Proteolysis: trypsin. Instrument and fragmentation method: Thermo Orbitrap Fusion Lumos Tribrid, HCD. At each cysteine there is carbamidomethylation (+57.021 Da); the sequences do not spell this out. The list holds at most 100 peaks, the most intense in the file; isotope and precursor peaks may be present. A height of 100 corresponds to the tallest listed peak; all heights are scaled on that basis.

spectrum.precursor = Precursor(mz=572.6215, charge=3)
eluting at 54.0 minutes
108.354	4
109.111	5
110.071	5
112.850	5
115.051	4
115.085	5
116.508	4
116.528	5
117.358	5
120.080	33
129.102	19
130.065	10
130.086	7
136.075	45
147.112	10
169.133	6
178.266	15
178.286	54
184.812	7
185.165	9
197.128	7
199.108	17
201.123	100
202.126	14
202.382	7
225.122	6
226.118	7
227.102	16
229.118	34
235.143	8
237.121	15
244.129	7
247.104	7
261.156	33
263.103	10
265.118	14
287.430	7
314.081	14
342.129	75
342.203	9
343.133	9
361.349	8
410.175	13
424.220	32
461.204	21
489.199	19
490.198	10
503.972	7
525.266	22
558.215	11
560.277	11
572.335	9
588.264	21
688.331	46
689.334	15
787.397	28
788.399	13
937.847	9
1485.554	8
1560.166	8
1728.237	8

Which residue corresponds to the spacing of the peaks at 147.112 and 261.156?
A difference of 114.044 is observed; it matches asparagine (N), residue mass 114.043.

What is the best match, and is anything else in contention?
DLLPEDFVVYTYNK
How sure: confident, 99%

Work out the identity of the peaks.
* 147.112 = y1
* 261.156 = y2
* 424.220 = y3
* 525.266 = y4
* 688.331 = y5
* 787.397 = y6
* 229.118 = b2
* 342.203 = b3
* 129.102 = y1-H2O
* 130.086 = y1-NH3
* 244.129 = y2-NH3
* 201.123 = a2
* 199.108 = int. PE-CO
* 227.102 = int. PE
* 237.121 = int. YT-CO
* 263.103 = int. DF
* 265.118 = int. YT
* 342.129 = int. PED
* 489.199 = int. PEDF
* 588.264 = int. PEDFV
* 120.080 = imm(F)
* 136.075 = imm(Y)
* 202.126 = a2 isotope
* 343.133 = int. PED isotope
* 490.198 = int. PEDF isotope
* 689.334 = y5 isotope
* 788.399 = y6 isotope

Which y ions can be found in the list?
y1, y2, y3, y4, y5 and y6.

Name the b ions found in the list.
b2 and b3.

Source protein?
Disintegrin and metalloproteinase domain-containing protein 9 (ADAM9, Q13443), residues 86 to 99.

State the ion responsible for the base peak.
m/z 201.123 corresponds to a2, i.e. the first 2 residues (DL), charge 1+, minus CO.